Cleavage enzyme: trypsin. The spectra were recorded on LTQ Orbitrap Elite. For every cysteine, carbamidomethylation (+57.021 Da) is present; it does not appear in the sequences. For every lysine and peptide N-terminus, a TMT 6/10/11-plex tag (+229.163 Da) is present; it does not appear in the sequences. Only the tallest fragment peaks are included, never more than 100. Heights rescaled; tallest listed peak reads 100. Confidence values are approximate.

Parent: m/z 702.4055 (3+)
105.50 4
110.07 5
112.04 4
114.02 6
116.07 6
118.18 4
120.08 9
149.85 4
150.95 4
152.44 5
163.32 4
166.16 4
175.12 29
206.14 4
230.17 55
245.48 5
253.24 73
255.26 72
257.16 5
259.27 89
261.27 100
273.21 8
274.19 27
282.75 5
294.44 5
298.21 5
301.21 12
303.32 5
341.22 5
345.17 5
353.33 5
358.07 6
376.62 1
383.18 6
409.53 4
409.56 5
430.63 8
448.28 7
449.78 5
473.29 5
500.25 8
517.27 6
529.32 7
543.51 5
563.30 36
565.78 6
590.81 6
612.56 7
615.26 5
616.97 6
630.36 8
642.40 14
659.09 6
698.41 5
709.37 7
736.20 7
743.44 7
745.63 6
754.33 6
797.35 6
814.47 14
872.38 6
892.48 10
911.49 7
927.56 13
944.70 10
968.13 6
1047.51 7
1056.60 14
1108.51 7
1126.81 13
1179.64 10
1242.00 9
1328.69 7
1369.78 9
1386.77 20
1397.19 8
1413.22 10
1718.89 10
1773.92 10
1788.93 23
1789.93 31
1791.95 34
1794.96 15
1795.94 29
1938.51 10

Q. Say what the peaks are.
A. imm F (120.08) | y1 (175.12) | tag ion (230.17) | y2-NH3 (257.16) | a1 (273.21) | y2 (274.19) | b1 (301.21) | b2 (448.28) | y4-NH3 (500.25) | y4 (517.27) | b3 (563.30) | y5 (630.36) | y6 (743.44) | y7 (814.47) | y8 (927.56) | y9 (1056.60)

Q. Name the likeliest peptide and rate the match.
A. AFDEKEIALLNEVR
Confidence: firm